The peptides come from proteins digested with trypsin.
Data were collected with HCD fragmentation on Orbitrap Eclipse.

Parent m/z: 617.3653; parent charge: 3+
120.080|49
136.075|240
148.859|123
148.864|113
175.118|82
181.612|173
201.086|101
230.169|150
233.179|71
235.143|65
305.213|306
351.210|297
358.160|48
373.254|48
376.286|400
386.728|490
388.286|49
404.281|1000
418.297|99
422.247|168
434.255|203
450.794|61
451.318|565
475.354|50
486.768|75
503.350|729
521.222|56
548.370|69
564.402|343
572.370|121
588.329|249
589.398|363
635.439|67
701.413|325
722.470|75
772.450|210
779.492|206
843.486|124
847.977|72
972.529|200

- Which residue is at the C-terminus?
  It is lysine (K).

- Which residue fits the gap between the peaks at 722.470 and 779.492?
  Observed 57.022, residue mass 57.021, matched to glycine (G).

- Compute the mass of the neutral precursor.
  The m/z less the proton mass (1.00728), all multiplied by 3, is 1849.074 Da.

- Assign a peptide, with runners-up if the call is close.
  (tmtpro)-EPGLAAEVGSALK(tmtpro)
Estimated confidence: 0.99
Other candidates: none in contention

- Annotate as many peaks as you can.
  m/z 451.318: y1
m/z 564.402: y2
m/z 701.413: b4
m/z 305.213: intact tag
m/z 588.329: b3
m/z 772.450: b5
m/z 779.492: y5
m/z 434.255: b1
m/z 972.529: b7
m/z 843.486: b6
m/z 722.470: y4
m/z 635.439: y3

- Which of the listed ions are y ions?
  y1, y2, y3, y4 and y5.